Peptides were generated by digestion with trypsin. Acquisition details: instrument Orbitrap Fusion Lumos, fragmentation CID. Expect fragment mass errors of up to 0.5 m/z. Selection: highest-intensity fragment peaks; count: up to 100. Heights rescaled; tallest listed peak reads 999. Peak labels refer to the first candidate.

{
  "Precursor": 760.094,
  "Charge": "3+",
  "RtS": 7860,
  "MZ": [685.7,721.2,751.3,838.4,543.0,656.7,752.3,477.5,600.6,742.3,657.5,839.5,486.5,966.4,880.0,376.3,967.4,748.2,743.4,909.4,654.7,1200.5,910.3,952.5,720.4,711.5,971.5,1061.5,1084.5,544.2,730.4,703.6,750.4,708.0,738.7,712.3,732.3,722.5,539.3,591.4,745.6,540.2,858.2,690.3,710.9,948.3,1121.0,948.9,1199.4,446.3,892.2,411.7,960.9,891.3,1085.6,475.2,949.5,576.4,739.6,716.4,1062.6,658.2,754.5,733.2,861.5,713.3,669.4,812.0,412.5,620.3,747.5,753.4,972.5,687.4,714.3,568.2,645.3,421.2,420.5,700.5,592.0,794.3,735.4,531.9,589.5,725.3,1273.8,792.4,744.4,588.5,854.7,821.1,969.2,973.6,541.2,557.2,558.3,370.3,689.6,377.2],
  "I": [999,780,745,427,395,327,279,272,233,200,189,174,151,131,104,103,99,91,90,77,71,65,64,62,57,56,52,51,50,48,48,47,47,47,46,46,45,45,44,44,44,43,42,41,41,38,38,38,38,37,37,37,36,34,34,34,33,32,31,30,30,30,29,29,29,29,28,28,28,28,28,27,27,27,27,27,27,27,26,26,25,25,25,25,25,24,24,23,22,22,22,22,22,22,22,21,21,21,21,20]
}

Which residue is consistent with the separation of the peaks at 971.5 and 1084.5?
The spacing of 113.0 matches leucine or isoleucine (L/I), whose residue mass is 113.1.

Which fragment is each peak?
539.3 -> y2+ +YK(+229.16), 751.3 -> y4+ +PD, 838.4 -> y5+ +S, 909.4 -> y6+ +A, 966.4 -> y7+ +G, 971.5 -> b8+, 486.5 -> b8++, 1084.5 -> b9+ +L, 543.0 -> b9++, 600.6 -> b10++ +D, 656.7 -> b11++ +L, 685.7 -> b12++ +G, 721.2 -> b13++ +A, 376.3 -> y1+ or y4++, 752.3 -> y4+ 13C, 839.5 -> y5+ 13C, 967.4 -> y7+ 13C, 972.5 -> b8+ 13C, 1085.6 -> b9+ 13C

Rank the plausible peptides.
{"(+229.16)-NAGALTTLLDLGASPDYK(+229.16)": "confident"}